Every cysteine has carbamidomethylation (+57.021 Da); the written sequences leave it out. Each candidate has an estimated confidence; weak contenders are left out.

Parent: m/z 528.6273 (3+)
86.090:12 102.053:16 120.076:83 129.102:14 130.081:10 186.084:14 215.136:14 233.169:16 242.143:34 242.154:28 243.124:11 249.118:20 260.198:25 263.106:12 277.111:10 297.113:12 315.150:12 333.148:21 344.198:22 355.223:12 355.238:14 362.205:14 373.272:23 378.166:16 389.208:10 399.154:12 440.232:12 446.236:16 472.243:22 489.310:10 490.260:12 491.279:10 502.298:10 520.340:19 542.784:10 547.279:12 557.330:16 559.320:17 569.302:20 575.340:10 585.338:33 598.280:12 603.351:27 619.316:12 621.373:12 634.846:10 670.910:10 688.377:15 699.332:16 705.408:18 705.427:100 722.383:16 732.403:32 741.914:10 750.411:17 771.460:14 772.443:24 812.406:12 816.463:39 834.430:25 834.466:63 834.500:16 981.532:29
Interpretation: IQIFTFEGQFLLK
How sure: near certain, 99%
Mods: none
Chemical formula: C78H118N16O19
Theoretical neutral mass: 1582.8759 Da
Protein: E3 ubiquitin-protein ligase TRIM71 (TRIM71, Q2Q1W2)
Protein's organism: Homo sapiens
Stretches of unproven order: I1-Q2, G8-Q9, F10-L11, L12-K13
Fragment annotation: y1-18 129.102, b2 242.154, y2 260.198, int IFT-18 344.198, b3 355.238, int IFT 362.205, int TFE 378.166, int GQFL 446.236, int QIFT 490.260, y8^2+ 491.279, b4 502.298, y4 520.340, b5-18 585.338, b5 603.351, y6 705.427, b6-18 732.403, b6 750.411, y7-18 816.463, y7 834.466, y8 981.532

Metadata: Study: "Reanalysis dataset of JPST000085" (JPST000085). Sample species: Homo sapiens. Sample details: strain: 585A1 induced pluripotent stem cell line; material: cells. Protease for the digest: trypsin. Recorded on TripleTOF 5600.